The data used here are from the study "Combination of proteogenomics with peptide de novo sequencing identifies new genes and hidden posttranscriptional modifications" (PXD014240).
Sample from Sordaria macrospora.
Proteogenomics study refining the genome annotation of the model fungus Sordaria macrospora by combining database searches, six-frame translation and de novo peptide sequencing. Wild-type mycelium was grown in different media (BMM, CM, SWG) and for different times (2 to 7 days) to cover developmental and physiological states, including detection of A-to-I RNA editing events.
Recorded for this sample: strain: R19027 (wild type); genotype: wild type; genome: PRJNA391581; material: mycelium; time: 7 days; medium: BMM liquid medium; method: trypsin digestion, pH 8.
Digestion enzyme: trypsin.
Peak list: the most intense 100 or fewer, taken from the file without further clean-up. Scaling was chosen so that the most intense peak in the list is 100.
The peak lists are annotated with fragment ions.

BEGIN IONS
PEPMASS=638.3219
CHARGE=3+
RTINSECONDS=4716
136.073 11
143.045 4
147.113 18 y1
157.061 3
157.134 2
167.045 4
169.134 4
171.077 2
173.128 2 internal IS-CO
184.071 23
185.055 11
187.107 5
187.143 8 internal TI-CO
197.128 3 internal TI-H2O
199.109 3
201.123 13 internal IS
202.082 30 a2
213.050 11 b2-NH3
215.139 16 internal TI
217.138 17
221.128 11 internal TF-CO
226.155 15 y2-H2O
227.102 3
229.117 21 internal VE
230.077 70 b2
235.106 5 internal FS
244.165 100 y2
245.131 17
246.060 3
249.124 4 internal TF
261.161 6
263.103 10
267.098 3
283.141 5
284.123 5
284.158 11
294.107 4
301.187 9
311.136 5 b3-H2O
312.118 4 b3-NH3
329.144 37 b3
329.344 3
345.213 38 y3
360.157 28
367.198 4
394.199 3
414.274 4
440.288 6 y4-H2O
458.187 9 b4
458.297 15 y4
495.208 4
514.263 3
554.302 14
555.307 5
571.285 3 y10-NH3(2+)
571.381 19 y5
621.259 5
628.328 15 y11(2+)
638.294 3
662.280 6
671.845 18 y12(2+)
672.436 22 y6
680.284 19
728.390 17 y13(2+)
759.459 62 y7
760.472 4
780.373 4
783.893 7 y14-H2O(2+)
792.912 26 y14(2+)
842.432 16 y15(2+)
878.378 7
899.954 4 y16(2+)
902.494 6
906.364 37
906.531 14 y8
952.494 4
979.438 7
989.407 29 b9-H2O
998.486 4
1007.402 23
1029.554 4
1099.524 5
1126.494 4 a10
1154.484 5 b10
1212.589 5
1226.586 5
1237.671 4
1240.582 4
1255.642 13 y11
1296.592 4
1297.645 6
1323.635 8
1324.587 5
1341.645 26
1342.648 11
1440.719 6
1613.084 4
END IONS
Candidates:
* NDVEISPETFSTIITPK + a sodium ion in place of a proton (+21.982 Da) (site open) | 90%
Protein match: MGS-like domain-containing protein (SMACR_05730, A0A8S8ZBR0)
Organism: Sordaria macrospora
Neutral mass: 1911.944 Da